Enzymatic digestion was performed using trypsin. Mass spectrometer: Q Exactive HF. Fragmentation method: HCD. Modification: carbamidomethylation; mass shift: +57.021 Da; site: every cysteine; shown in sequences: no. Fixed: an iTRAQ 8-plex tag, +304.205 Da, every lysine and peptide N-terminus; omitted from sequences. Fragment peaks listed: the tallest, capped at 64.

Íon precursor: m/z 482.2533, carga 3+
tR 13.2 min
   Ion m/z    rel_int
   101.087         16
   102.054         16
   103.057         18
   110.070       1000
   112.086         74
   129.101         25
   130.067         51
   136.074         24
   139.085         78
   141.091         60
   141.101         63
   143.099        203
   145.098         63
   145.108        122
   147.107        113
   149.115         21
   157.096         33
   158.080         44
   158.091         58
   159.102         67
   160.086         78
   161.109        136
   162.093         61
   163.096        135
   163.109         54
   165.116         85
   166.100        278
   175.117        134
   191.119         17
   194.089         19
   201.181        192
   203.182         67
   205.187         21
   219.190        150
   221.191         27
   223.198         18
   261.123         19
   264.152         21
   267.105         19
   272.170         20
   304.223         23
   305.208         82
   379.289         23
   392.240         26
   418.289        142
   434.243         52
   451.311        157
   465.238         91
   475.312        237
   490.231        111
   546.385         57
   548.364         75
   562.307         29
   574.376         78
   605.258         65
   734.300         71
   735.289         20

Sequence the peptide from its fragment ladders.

For precursor m/z 482.2533 and charge 3+: neutral mass 1443.738 Da.

y ions: C-terminus first, starting mass water plus a proton (19.018):
y1 175.117: +156.099 = R
y(n) 490.231: +315.114 = possibly E + W (order not shown)
y(n) 605.258: +115.027 = D
y(n) 734.300: +129.042 = E
Intact peptide (MH+) less the final y ion: 710.45 = an open gap

Stepping through the b ions from the N-terminus, beginning from a proton (1.007):
b1 418.289: +417.282 = L/I with the terminal +304.21
b2 475.312: +57.023 = G
b3 574.376: +99.064 = V

Across the two ladders, b 574.376 to the complement of y 734.300: 137.08 = H

That gives LGVHED<gap 315.114>R; these steps do not settle the rest. Mass does not tell L from I, so L stands for either.

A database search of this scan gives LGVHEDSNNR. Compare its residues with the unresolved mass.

- SNN: calculated 315.118, observed 315.114
Its calculated mass is 1443.737 Da, and the precursor gives 1443.738.

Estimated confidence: 0.99
Assignments: y1+ = 175.117, y4+ = 490.231, y5+ = 605.258, y6+ = 734.300, b1+ = 418.289, b2+ = 475.312, b3+ = 574.376, y1-NH3+ = 158.091, a3+ = 546.385, immonium E = 102.054, immonium H = 110.070, immonium R-NH3 = 112.086, cleaved tag = 305.208